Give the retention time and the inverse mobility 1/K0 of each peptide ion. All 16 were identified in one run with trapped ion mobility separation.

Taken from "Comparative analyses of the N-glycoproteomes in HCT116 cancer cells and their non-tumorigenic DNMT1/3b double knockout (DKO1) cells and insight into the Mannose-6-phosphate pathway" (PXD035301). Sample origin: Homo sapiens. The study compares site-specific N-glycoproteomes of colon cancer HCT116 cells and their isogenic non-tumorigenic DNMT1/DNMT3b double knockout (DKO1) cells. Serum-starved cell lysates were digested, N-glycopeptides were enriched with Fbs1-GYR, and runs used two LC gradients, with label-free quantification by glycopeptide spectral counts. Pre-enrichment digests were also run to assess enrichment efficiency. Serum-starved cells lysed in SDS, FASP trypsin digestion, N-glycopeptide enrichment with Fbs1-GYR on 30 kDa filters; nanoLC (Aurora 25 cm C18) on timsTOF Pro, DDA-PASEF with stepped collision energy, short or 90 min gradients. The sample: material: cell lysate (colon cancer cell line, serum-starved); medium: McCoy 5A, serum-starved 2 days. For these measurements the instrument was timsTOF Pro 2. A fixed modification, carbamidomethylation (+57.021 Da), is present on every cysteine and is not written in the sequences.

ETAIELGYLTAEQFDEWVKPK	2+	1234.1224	50.5	1.422
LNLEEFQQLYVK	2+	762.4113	41.6	1.093
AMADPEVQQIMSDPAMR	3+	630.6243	35.9	0.885
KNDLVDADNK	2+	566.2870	6.5	0.887
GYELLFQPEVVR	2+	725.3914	40.6	1.010
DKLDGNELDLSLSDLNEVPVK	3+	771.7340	43.1	1.027
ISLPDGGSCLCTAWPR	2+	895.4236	37.5	1.117
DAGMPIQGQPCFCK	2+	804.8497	27.3	1.026
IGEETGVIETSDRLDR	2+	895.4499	22.9	1.176
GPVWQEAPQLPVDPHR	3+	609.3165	32.2	0.858
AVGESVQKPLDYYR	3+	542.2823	21.4	0.842
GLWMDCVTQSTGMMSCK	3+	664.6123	38.1	0.922
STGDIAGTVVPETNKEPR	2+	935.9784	20.4	1.246
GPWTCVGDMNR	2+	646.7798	23.7	0.940
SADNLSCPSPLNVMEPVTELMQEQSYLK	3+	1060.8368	51.1	1.070
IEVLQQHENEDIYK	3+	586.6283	22.2	0.870